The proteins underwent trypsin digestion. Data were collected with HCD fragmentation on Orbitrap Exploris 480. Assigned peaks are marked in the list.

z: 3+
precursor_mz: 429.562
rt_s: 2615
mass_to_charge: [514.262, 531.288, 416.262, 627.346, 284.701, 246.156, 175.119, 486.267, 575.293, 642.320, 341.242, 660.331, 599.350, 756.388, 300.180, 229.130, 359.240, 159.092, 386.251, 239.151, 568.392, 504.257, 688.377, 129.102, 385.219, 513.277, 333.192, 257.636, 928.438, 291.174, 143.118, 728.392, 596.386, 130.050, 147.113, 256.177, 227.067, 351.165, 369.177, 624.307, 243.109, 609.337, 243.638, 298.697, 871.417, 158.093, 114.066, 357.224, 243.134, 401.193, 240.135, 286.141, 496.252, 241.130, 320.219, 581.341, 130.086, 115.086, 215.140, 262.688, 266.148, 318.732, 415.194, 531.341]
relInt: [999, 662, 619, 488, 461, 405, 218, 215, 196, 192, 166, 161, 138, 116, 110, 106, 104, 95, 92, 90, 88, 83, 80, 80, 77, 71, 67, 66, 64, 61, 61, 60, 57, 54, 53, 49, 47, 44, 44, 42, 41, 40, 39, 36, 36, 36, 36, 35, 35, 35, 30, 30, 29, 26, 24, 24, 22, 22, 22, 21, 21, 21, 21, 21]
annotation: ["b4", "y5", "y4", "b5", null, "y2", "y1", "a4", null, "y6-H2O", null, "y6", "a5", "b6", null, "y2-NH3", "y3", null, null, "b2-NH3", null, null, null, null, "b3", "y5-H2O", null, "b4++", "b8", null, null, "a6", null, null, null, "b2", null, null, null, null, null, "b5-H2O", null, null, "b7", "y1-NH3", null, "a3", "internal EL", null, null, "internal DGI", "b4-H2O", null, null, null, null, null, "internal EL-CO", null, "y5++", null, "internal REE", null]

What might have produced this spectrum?
VREELEDGIAR [0.99]
Further peaks fit a co-eluting peptide: TRKPIIAGNWK [z=3] - y1 147.113, y2 333.192, b3 386.251, y4 504.257, y5 575.293, b5 596.386, y6 688.377